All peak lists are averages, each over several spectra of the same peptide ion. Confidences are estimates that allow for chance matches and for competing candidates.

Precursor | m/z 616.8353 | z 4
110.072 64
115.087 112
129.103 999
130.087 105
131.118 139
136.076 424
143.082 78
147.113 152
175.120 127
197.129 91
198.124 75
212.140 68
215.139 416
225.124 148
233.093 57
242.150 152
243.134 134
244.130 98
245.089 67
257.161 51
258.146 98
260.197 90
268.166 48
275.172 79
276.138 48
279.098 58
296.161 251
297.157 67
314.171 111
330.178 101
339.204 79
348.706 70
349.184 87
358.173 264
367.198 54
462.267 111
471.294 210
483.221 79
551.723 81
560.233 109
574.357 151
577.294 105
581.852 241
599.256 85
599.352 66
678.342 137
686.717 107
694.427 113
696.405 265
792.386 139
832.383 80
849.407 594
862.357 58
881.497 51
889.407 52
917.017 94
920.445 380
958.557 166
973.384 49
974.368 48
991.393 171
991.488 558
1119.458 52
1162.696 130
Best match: YDKPQAADSTPKPQLKPQPVQK (confidence 0.99)
Theoretical neutral mass: 2463.3122 Da
Bonds covered: 12 of 21
Taxon: Escherichia coli
Annotated peaks: 129.103 (y1-18), 136.076 (immonium Y), 696.405 (y6), 581.852 (y10^2), 471.294 (y4), 147.113 (y1), 1162.696 (y10), 694.427 (y12^2), 686.717 (y19^3), 130.087 (y1-17), 258.146 (y2-17), 917.017 (y17^2), 339.204 (int. PQL), 275.172 (y2), 483.221 (int. PQAAD), 348.706 (y6^2), 297.157 (int. PQA), 599.352 (y5), 279.098 (b2), 889.407 (b8), 881.497 (y16^2), 257.161 (y2-18)

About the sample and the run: The sample is from Escherichia coli. Which fragmentation method? HCD.